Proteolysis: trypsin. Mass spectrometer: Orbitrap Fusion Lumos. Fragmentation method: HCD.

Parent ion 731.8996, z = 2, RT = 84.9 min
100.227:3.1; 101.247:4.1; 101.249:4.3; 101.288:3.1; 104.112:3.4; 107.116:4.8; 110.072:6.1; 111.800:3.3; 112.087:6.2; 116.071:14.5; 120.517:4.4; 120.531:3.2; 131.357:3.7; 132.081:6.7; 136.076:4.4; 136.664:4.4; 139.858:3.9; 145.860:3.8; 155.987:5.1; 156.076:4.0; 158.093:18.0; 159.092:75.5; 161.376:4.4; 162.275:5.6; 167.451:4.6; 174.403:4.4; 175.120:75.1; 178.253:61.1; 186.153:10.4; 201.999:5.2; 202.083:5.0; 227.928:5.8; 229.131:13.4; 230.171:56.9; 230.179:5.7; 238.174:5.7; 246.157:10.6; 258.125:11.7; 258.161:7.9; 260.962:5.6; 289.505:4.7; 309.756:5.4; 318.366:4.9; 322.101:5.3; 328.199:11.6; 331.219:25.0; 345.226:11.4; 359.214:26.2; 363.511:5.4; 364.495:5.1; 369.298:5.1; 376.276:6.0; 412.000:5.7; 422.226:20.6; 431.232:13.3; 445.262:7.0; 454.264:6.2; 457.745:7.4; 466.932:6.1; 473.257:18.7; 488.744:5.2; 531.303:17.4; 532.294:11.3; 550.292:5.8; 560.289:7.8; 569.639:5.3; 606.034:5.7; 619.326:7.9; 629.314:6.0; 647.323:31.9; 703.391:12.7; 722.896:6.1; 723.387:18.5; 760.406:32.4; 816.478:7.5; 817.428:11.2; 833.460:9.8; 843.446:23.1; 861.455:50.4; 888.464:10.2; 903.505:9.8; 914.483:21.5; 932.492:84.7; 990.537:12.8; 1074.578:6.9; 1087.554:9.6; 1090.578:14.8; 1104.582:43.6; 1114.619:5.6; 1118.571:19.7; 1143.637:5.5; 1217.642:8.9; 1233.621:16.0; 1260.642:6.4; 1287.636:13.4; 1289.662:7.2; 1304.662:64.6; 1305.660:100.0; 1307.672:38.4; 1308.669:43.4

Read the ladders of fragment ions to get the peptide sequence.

The neutral mass is 1461.785 Da for the 2+ precursor at m/z 731.8996.

For the y series, read from the C-terminus and start from water plus a proton (19.018):
y1 175.120: +156.102 = R
y2 246.157: +71.037 = A
y3 345.226: +99.069 = V
y4 531.303: +186.077 = W
y6 703.391: +172.088 = a gap that could be A + T
y7 816.478: +113.087 = L/I
y8 903.505: +87.027 = S
y9 990.537: +87.032 = S
y10 1104.582: +114.045 = N
Subtract the last y ion from the whole peptide (MH+): 358.21 = E with the terminal +229.16

b series from the N-terminal end, starting value H+ (1.007):
b1 359.214: +358.207 = E with the terminal +229.16
b2 473.257: +114.043 = N
b3 560.289: +87.032 = S
b4 647.323: +87.034 = S
b5 760.406: +113.083 = L/I
b6 861.455: +101.049 = T
b7 932.492: +71.037 = A
b8 1118.571: +186.079 = W
b9 1217.642: +99.071 = V
The whole peptide (MH+ - H2O) lies 227.14 above the last b ion, matching a gap that could be A + R, or L/I + N, or Q + V

With a calculated mass of 1461.778 Da, (+229.16)-ENSSLTAWVAR is the matched peptide. The mass differences alone cannot distinguish L from I.

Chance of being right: 0.99
Peak identities:
112.087,Imm-R-NH3
158.093,y1-NH3+
159.092,Imm-W
175.120,y1+
202.083,int NS
229.131,y2-NH3+
230.171,tag ion
246.157,y2+
258.125,int AW
328.199,y3-NH3+
331.219,a1+
345.226,y3+
359.214,b1+
445.262,a2+
473.257,b2+
531.303,y4+
532.294,a3+
560.289,b3+
619.326,a4+
629.314,b4-H2O+
647.323,b4+
703.391,y6+
722.896,p-H2O++
723.387,p-NH3++
760.406,b5+
816.478,y7+
833.460,a6+
843.446,b6-H2O+
861.455,b6+
903.505,y8+
914.483,b7-H2O+
932.492,b7+
990.537,y9+
1087.554,y10-NH3+
1090.578,a8+
1104.582,y10+
1118.571,b8+
1217.642,b9+